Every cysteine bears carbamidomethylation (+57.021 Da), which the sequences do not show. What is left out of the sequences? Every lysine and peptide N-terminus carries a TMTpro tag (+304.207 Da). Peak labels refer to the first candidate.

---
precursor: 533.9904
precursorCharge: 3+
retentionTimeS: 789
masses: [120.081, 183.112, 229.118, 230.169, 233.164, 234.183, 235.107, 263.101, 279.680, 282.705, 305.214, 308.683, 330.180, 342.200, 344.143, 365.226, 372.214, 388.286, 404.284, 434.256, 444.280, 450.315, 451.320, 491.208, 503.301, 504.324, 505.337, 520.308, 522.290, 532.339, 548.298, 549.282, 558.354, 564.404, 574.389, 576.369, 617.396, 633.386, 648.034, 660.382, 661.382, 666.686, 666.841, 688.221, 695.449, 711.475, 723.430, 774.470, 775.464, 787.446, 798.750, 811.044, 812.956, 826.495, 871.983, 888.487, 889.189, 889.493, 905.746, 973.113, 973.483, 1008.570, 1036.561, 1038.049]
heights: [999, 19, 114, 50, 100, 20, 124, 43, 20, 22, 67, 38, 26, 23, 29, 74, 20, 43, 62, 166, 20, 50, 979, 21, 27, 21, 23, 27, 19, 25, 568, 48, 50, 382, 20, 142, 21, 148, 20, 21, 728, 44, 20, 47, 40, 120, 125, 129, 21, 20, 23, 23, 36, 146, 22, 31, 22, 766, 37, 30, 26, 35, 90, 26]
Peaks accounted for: 451.320: y1, 564.404: y2, 282.705: y2(2+), 711.475: y3, 826.495: y4, 434.256: b1, 548.298: b2, 661.382: b3, 774.470: b4, 889.493: b5, 1036.561: b6, 520.308: a2, 633.386: a3, 1008.570: a6, 229.118: LD internal, 235.107: DF-CO internal, 263.101: DF internal, 342.200: LLD internal, 120.081: F immonium, 305.214: cleaved tag
Suggested sequence: ENLLDFIK
Certainty: high
Mass error: -2.2 ppm | Matched intensity: 78% | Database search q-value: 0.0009 | Protein: Protein disulfide-isomerase (P4HB, P07237) | Species: Homo sapiens | Stretches of unproven order: none

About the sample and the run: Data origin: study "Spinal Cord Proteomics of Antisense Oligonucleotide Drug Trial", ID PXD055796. This sample is of Homo sapiens origin. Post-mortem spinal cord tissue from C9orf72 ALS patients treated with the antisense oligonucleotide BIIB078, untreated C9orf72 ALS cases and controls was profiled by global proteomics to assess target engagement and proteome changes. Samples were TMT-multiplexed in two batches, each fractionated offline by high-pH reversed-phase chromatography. Sample details: run type: fraction series; material: spinal cord tissue; extract: high-pH reversed-phase peptide fraction; fraction: 06. The sample was digested using trypsin. Instrument and fragmentation method: Orbitrap Astral, HCD.